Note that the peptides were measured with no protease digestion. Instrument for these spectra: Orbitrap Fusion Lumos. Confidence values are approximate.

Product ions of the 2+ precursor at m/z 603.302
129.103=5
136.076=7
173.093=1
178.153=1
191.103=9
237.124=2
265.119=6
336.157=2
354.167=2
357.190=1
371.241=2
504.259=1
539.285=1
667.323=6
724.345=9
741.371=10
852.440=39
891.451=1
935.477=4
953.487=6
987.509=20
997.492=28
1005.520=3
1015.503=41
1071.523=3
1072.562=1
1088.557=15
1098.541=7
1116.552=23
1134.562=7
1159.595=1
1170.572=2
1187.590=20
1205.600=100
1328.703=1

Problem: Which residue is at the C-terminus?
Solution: Alanine [A].

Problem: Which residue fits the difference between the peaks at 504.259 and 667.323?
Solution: The gap comes to 163.064. The residue that fits is tyrosine (Y), residue mass 163.063.

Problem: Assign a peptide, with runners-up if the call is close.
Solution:
1. AERFYGKYTA (confidence 99%)

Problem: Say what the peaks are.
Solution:
1205.60  precursor
1015.50  b_8
852.44  b_7
997.49  b_8-H2O
1116.55  b_9
987.51  y_8-H2O
1088.56  a_9
724.35  b_6
191.10  y_2
1134.56  y_9
1098.54  b_9-H2O
136.08  immonium Y
667.32  b_5
265.12  int YT
1005.52  y_8
237.12  int YT-CO
354.17  y_3
336.16  y_3-H2O
173.09  a_2
504.26  b_4
357.19  b_3
539.29  y_5

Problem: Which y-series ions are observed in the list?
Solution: y2, y3, y5, y8 and y9.

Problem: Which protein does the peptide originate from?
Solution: Pre-mRNA-splicing factor SYF2 (SYF2, O95926), residues 222 to 231.

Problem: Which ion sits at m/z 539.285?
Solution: At m/z 539.285 the ion is y_5, which denotes the last 5 residues (GKYTA), charge 1+.

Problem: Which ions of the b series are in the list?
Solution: b3, b4, b5, b6, b7, b8 and b9.